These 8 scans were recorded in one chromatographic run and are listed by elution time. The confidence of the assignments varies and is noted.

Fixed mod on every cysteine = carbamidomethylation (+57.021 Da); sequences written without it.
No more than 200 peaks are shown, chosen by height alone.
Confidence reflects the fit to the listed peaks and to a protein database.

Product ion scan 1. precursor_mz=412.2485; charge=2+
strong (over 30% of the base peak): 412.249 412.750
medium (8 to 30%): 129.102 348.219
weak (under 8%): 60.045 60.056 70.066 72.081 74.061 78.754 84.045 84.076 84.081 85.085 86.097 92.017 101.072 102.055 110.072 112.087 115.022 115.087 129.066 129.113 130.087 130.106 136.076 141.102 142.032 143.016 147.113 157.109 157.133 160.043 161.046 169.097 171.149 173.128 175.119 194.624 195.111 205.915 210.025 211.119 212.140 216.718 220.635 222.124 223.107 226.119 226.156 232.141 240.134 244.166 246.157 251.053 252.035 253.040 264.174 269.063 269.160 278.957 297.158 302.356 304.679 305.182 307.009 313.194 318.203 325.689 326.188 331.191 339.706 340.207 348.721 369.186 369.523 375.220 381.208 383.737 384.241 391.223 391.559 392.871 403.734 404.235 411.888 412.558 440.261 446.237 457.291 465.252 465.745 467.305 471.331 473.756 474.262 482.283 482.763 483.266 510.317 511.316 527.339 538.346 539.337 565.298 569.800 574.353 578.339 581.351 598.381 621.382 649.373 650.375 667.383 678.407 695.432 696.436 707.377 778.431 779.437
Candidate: GAPAPR[Dimethyl]AR
Est. probability: 0.90
Elemental formula: C35H62N14O9
Explained intensity: 66%
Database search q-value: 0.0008
Peak annotations: y1 = 175.119; y2 = 246.157; y4 = 527.339; y4++ = 264.174; y5 = 598.381; y6 = 695.432; y6++ = 348.219; y7++ = 383.737; b2 = 129.066; b3 = 226.119; b4 = 297.158; b6 = 578.339; b7 = 649.373; y1-H2O = 157.109; y4-NH3 = 510.317; y5-NH3 = 581.351; y6-NH3 = 678.407; y6-NH3++ = 339.706; y7-NH3++ = 375.220; a2 = 101.072; a4 = 269.160; a7 = 621.382; precursor-NH3++ = 403.734; precursor++ = 412.249; internal APA = 240.134; imm. P = 70.066; imm. R-NH3 = 112.087; imm. R = 129.113; y6-NH3++ M+1 = 340.207; y6++ M+1 = 348.721; y7++ M+1 = 384.241; precursor-NH3++ M+1 = 404.235; precursor++ M+1 = 412.750; y4-NH3 M+1 = 511.316; y6 M+1 = 696.436

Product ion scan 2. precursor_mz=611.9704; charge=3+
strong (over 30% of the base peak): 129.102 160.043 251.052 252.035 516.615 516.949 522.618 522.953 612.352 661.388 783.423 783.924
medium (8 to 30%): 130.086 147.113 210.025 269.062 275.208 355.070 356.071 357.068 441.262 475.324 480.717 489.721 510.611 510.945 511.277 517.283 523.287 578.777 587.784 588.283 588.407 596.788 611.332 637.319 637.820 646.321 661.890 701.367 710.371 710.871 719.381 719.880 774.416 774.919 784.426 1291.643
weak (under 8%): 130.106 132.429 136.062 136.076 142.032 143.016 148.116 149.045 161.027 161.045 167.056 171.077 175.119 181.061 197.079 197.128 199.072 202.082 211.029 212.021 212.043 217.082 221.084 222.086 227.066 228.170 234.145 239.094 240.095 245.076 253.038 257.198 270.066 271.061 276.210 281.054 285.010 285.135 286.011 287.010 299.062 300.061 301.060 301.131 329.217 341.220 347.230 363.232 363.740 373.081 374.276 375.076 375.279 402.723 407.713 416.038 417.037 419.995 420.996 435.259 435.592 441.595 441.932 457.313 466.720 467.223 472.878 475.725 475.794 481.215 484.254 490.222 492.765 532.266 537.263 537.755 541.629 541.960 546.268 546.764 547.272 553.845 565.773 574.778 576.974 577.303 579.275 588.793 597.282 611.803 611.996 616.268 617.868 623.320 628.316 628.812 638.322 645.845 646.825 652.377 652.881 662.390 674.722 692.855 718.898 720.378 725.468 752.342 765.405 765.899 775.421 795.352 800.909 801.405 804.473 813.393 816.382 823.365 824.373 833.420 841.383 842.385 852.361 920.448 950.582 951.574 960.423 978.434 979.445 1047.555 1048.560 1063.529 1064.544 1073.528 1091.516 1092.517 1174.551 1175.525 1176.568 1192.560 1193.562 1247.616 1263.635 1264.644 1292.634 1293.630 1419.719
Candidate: unknown

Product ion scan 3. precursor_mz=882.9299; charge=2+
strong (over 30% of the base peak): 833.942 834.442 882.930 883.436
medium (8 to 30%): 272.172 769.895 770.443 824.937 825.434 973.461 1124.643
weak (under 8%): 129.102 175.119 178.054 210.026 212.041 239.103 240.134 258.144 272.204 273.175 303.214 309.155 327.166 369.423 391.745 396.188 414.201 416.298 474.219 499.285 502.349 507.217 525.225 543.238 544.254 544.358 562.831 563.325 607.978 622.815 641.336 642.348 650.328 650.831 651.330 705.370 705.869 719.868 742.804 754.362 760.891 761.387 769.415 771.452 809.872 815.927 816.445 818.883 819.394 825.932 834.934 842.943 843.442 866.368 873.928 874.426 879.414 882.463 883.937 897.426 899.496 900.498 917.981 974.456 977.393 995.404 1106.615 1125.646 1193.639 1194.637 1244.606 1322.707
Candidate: GEEGH[Oxidation]DPKEPEQLRK
Est. probability: 0.35
Peak annotations: y2 = 303.214; y3 = 416.298; y4 = 544.358; y6 = 770.443; y7 = 899.496; y9 = 1124.643; y9++ = 562.831; b8 = 866.368; b9 = 995.404; b14++ = 809.872; y1-H2O = 129.102; y9-H2O = 1106.615; b9-H2O = 977.393; precursor-H2O++ = 873.928; precursor++ = 882.930; y6 M+1 = 771.452; precursor-H2O++ M+1 = 874.426; precursor++ M+1 = 883.436; precursor++ M+2 = 883.937; y7 M+1 = 900.498; y9 M+1 = 1125.646

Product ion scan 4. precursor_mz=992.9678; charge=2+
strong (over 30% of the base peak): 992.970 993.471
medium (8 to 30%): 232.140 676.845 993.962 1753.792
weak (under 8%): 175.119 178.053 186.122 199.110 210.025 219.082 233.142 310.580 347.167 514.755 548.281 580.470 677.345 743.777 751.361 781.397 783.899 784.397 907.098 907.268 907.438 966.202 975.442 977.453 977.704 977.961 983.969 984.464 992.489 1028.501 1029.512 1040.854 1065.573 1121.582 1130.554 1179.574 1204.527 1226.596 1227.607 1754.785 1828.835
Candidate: SMAEVDAAMAARPHSIDGR
Est. probability: 0.90
Elemental formula: C80H133N27O28S2
Explained intensity: 83%
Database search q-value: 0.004
Peak annotations: y1 = 175.119; y2 = 232.140; y3 = 347.167; y7 = 781.397; y13++ = 676.845; y15++ = 783.899; b2 = 219.082; b17 = 1753.792; precursor-H2O++ = 983.969; precursor-NH3++ = 984.464; precursor++ = 992.970; y2 M+1 = 233.142; y13++ M+1 = 677.345; y15++ M+1 = 784.397; precursor++ M+1 = 993.471; b17 M+1 = 1754.785

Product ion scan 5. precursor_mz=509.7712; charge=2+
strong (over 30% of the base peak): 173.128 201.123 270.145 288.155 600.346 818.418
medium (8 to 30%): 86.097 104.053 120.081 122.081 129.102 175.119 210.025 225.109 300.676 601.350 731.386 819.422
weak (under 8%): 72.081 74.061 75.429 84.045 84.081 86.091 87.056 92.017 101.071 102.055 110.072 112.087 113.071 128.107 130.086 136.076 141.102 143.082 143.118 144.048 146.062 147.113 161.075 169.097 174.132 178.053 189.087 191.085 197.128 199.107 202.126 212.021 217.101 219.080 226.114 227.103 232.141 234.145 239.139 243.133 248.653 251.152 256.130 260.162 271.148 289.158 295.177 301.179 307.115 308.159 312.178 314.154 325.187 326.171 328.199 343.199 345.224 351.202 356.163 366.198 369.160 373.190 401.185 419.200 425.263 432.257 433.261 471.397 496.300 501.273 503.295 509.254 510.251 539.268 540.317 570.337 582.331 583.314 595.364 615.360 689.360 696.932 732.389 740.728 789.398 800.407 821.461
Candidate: SLSMPASLGR
Est. probability: 0.99
Elemental formula: C42H75N13O14S
Explained intensity: 73%
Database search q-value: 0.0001
Peak annotations: y1 = 175.119; y2 = 232.141; y3 = 345.224; y4 = 432.257; y5 = 503.295; y6 = 600.346; y6++ = 300.676; y7 = 731.386; y7++ = 366.198; y8 = 818.418; b2 = 201.123; b3 = 288.155; b4 = 419.200; y3-NH3 = 328.199; y6-H2O = 582.331; y6-NH3 = 583.314; y8-H2O = 800.407; b3-H2O = 270.145; b4-H2O = 401.185; a2 = 173.128; a3 = 260.162; internal PA-CO = 141.102; internal PA = 169.097; internal SM-CO = 191.085; internal SM = 219.080; internal PAS = 256.130; imm. L/I = 86.097; imm. M = 104.053; imm. R-NH3 = 112.087; a2 M+1 = 174.132; b2 M+1 = 202.126; b3-H2O M+1 = 271.148; b3 M+1 = 289.158; y6++ M+1 = 301.179; y4 M+1 = 433.261; y6 M+1 = 601.350; y7 M+1 = 732.389; y8 M+1 = 819.422

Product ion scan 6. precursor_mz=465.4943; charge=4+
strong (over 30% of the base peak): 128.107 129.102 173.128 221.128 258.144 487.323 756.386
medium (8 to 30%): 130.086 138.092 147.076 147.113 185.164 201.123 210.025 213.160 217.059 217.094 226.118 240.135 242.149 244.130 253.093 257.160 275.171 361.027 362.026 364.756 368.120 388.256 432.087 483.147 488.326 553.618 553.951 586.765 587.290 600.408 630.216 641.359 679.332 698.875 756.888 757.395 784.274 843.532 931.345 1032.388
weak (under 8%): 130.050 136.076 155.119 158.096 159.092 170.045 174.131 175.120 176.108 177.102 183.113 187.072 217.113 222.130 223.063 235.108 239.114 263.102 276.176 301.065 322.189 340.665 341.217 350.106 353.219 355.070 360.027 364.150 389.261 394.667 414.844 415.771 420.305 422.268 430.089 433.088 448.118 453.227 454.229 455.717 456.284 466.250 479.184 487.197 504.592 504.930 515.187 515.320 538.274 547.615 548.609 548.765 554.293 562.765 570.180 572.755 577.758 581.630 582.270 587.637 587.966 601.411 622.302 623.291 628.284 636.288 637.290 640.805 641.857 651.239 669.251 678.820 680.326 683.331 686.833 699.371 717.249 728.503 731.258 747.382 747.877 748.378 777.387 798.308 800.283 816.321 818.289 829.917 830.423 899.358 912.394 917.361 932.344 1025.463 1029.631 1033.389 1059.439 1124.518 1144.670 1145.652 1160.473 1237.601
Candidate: VTFDDHDSVDKIVIQK
Est. probability: 0.99
Elemental formula: C82H131N21O28
Explained intensity: 49%
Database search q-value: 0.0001
Peak annotations: y1 = 147.113; y2 = 275.171; y2++ = 138.092; y3 = 388.256; y4 = 487.323; y5 = 600.408; y6 = 728.503; y6++ = 364.756; y7 = 843.532; y7++ = 422.268; y9 = 1029.631; y9++ = 515.320; y11++ = 641.359; y12++ = 698.875; y13++ = 756.386; y13+++ = 504.592; y14++ = 829.917; y14+++ = 553.618; b2 = 201.123; b8 = 917.361; y1-H2O = 129.102; y1-NH3 = 130.086; y2-H2O = 257.160; y2-NH3 = 258.144; y13-H2O++ = 747.382; y13-NH3++ = 747.877; b2-H2O = 183.113; b8-H2O = 899.358; a2 = 173.128; internal VIQ = 341.217; internal TFD = 364.150; internal DDH = 368.120; internal VDKI = 456.284; internal DDHD = 483.147; internal FDDH = 515.187; a2 M+1 = 174.131; y2 M+1 = 276.176; y3 M+1 = 389.261; y4 M+1 = 488.326; y14+++ M+1 = 553.951; y5 M+1 = 601.411; y11++ M+1 = 641.857; y12++ M+1 = 699.371; y13-NH3++ M+1 = 748.378; y13++ M+1 = 756.888; y13++ M+2 = 757.395; y14++ M+1 = 830.423

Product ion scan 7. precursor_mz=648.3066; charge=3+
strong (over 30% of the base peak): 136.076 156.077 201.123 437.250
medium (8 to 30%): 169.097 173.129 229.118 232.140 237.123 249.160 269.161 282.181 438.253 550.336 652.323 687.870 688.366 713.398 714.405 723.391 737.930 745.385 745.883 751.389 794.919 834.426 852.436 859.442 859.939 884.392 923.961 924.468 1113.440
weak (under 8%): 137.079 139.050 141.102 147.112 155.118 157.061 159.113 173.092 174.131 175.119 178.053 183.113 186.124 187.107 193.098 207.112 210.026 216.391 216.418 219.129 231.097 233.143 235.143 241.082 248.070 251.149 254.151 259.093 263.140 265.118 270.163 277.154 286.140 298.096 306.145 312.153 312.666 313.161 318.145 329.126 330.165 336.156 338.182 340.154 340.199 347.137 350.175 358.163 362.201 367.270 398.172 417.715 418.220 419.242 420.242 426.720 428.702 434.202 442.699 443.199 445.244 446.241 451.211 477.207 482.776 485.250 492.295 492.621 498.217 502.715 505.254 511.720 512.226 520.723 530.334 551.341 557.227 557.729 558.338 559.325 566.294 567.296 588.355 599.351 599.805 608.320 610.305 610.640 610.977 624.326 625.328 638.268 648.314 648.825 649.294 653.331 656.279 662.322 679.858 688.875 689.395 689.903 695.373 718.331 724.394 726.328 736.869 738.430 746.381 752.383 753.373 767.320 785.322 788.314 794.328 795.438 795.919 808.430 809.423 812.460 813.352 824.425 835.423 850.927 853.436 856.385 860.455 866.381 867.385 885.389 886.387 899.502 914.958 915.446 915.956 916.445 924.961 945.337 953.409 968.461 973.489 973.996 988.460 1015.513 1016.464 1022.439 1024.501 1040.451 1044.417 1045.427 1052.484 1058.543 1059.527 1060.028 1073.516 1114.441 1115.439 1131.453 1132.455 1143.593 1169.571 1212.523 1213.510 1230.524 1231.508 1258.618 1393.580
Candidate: VETVHCSACSVYIPALH
Est. probability: 0.99
Elemental formula: C84H131N23O26S2
Explained intensity: 50%
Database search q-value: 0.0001
Peak annotations: y1 = 156.077; y2 = 269.161; y3 = 340.199; y4 = 437.250; y4++ = 219.129; y5 = 550.336; y6 = 713.398; y7 = 812.460; y8 = 899.502; y9 = 1059.527; b2 = 229.118; b3 = 330.165; b5 = 566.294; b6 = 726.328; b7 = 813.352; b8 = 884.392; b8++ = 442.699; b9 = 1044.417; b10 = 1131.453; b11 = 1230.524; b12 = 1393.580; y2-H2O = 251.149; y4-H2O = 419.242; b3-H2O = 312.153; b7-H2O++ = 398.172; b8-H2O = 866.381; b10-H2O = 1113.440; b10-H2O++ = 557.227; b11-H2O = 1212.523; a2 = 201.123; internal PA-CO = 141.102; internal SV-CO = 159.113; internal PA = 169.097; internal SV = 187.107; internal ET = 231.097; internal VY-CO = 235.143; internal CS = 248.070; internal YI-CO = 249.160; internal VY = 263.140; internal YI = 277.154; internal IPA = 282.181; internal HC = 298.096; internal CSV-H2O = 329.126; internal TVH = 338.182; internal CSV = 347.137; internal YIPA = 445.244; imm. Y = 136.076; imm. Y M+1 = 137.079; y2 M+1 = 270.163; y4-H2O M+1 = 420.242; y4 M+1 = 438.253; b8++ M+1 = 443.199; y5 M+1 = 551.341; b10-H2O++ M+1 = 557.729; b5 M+1 = 567.296; y6 M+1 = 714.405; b8-H2O M+1 = 867.385; b8 M+1 = 885.389; b8 M+2 = 886.387; b9 M+1 = 1045.427; b10-H2O M+1 = 1114.441; b10-H2O M+2 = 1115.439; b10 M+1 = 1132.455

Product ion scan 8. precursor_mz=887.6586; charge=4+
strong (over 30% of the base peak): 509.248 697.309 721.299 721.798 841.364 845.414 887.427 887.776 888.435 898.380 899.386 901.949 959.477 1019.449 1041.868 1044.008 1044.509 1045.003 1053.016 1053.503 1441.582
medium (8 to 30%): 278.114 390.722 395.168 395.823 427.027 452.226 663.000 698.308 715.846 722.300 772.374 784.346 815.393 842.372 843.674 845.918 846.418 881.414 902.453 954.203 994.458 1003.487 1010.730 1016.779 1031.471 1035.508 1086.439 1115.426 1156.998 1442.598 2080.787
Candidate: DKNNMQHRYIELFLNSTPGGGSGMGGSGMGGYGR via the M+2 peak
Est. probability: 0.80
Other candidates: DKNNMQHRYIELFLN[Deamidated]STPGGGSGMGGSGMGGYGR via the M+1 peak (0.05)
The extra dalton could be deamidation or an isotope peak.
Peak annotations, taking the likeliest candidate: y4 = 452.226; y5 = 509.248; y7 = 697.309; y8 = 784.346; y9 = 841.364; y10 = 898.380; y12 = 1086.439; y17 = 1441.582; y17++ = 721.299; b13++ = 845.414; b14++ = 901.949; b17++ = 1053.016; b17-H2O++ = 1044.008; b17-NH3++ = 1044.509; internal GGY = 278.114; y7 M+1 = 698.308; y17++ M+1 = 721.798; y17++ M+2 = 722.300; y9 M+1 = 842.372; b13++ M+1 = 845.918; b13++ M+2 = 846.418; y10 M+1 = 899.386; b14++ M+1 = 902.453; b17-NH3++ M+1 = 1045.003; y17 M+1 = 1442.598

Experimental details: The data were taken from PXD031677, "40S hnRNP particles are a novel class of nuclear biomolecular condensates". The origin of the sample is Homo sapiens. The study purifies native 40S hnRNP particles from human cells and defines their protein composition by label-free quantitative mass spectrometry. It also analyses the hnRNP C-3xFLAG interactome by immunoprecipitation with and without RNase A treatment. Protease for the digest: trypsin.